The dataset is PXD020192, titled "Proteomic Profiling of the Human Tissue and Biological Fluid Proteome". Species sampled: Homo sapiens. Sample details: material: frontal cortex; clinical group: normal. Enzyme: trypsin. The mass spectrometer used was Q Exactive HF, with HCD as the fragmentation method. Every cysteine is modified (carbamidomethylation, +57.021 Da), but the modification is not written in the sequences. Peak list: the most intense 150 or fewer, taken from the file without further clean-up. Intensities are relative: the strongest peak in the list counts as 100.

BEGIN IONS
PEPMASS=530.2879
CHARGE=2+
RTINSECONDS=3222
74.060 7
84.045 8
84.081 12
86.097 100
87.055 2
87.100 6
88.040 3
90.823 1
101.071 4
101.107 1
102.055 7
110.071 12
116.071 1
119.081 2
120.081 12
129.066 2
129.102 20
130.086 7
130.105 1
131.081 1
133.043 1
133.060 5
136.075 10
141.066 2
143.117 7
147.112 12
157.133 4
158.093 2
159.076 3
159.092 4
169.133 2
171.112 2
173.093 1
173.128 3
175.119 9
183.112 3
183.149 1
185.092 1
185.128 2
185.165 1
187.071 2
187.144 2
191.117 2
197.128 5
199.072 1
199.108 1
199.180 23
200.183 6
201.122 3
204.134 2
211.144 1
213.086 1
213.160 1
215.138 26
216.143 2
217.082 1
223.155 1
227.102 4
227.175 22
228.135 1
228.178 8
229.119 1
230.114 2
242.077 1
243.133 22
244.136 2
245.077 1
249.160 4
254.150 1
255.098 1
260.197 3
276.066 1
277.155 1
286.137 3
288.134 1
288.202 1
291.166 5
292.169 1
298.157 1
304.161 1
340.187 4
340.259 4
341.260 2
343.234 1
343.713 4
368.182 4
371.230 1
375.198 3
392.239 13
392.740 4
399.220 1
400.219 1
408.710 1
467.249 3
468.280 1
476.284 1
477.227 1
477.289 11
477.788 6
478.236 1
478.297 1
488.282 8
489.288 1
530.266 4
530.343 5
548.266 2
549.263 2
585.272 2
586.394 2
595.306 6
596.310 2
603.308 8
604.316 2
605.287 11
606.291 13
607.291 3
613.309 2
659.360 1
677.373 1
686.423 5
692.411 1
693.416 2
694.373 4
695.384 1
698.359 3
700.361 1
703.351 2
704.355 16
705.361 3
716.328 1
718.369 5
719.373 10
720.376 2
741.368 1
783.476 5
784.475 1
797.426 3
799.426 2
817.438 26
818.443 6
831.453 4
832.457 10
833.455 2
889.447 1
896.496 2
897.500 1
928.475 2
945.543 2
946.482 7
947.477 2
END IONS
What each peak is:
175.12 → y1
304.16 → y2
375.20 → y3
488.28 → y4
603.31 → y5
704.36 → y6
817.44 → y7
946.48 → y8
243.13 → b2
158.09 → y1-NH3
799.43 → y7-H2O
928.48 → y8-H2O
215.14 → a2
74.06 → immonium T
84.05 → immonium E-H2O
86.10 → immonium L/I
88.04 → immonium D
102.06 → immonium E
87.10 → immonium L/I isotope
216.14 → a2 isotope
244.14 → b2 isotope
489.29 → y4 isotope
604.32 → y5 isotope
705.36 → y6 isotope
818.44 → y7 isotope
947.48 → y8 isotope
Best hit: LELTDLAER
Chance of being right: 0.99
Elemental formula: C45H78N12O17; Calculated monoisotopic mass: 1058.5608 Da; Error: +0.4 ppm; Matched intensity: 38%; Precursor neutral mass: 1058.561 Da; Residues the ladder does not order: none